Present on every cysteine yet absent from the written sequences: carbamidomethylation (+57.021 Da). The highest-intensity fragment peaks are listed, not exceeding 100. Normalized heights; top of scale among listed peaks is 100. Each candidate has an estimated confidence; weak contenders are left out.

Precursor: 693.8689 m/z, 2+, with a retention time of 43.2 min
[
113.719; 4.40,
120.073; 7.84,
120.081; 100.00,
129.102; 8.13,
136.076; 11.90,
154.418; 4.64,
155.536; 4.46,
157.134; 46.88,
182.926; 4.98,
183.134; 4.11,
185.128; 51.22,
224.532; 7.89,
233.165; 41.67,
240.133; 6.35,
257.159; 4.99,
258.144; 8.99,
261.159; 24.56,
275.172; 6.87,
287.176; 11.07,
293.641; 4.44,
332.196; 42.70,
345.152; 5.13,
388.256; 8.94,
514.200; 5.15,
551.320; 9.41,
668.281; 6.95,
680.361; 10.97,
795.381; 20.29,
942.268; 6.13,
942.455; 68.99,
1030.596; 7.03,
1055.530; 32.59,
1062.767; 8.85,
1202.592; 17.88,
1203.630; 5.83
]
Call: ALFLFDEYLQK (very high)
Modifications: none
Formula: C68H99N13O18
Calculated monoisotopic mass: 1385.7231 Da
Explained intensity: 83%
Backbone bonds with an ion: 8 of 10
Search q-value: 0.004
Taxon: Periplaneta americana
Measured neutral mass: 1385.723 Da
Residues the ladder does not order: A1-L2, Q10-K11
Peak labels:
- y2, 275.172
- y3, 388.256
- y4, 551.320
- y5, 680.361
- y6, 795.381
- y7, 942.455
- y8, 1055.530
- y9, 1202.592
- b2, 185.128
- b3, 332.196
- y1-18, 129.102
- y2-18, 257.159
- y2-17, 258.144
- a2, 157.134
- internal LF-28, 233.165
- internal LF, 261.159
- Imm-F, 120.081
- Imm-Y, 136.076

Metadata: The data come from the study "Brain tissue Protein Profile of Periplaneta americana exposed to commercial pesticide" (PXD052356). The origin of the sample is Periplaneta americana. Experimental condition: material: brain tissue; treatment: commercial pesticide (Laxman Rekha). Proteolysis: trypsin. Fragmentation was carried out by HCD, with Q Exactive as the instrument.